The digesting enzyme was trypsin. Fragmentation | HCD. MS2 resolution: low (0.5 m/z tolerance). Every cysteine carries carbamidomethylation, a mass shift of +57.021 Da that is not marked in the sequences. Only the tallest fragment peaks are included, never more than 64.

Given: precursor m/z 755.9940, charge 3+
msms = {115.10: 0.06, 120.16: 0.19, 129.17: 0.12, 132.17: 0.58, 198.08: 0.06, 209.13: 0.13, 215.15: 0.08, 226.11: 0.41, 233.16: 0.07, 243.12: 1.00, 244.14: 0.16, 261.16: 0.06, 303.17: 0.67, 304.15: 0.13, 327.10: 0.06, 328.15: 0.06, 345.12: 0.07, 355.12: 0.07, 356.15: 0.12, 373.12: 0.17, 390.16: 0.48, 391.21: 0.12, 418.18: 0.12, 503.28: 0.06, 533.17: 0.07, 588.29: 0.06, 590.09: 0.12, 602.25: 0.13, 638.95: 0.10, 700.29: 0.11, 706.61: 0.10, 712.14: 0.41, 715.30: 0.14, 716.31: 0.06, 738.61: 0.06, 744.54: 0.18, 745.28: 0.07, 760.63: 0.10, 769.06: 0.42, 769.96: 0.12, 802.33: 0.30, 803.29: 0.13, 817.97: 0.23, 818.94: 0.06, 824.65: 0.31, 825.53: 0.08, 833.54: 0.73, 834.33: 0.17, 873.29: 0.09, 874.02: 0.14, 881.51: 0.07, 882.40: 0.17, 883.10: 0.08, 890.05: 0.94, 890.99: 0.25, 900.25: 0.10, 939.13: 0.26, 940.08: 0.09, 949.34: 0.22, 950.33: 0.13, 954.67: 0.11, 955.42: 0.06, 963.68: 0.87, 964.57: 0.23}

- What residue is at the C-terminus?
  R, arginine.

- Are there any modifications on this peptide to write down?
  Affirmative: phosphorylation on S14.

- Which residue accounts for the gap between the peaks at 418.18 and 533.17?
  The peaks are 114.99 apart, matching aspartate (D) with residue mass 115.03.

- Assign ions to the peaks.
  {"120.16": "immonium F", "215.15": "a2", "226.11": "b2-NH3", "243.12": "b2", "303.17": "y2", "373.12": "b3-NH3", "390.16": "b3", "391.21": "b3 M+1", "418.18": "y3", "503.28": "b4", "533.17": "y4", "588.29": "y9 2+", "590.09": "y10-H3PO4 2+", "602.25": "y5-H3PO4", "638.95": "y10 2+", "700.29": "y5", "712.14": "y12-H3PO4 2+ or y17-H2O 3+", "715.30": "y6-H3PO4", "716.31": "y6-H3PO4 M+1", "760.63": "y12 2+", "769.06": "y13-H3PO4 2+", "802.33": "y7-H3PO4", "803.29": "y7-H3PO4 M+1", "817.97": "y13 2+", "833.54": "y14-H3PO4 2+", "882.40": "y14 2+ or y7-H2O", "890.05": "y15-H3PO4 2+", "900.25": "y7", "939.13": "y15 2+", "949.34": "y8-H3PO4", "950.33": "y8-H3PO4 M+1", "963.68": "y16-H3PO4 2+"}

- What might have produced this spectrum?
  NQFLENEDTKFSLS[+79.9663]DDQR
Chance of being right: 95%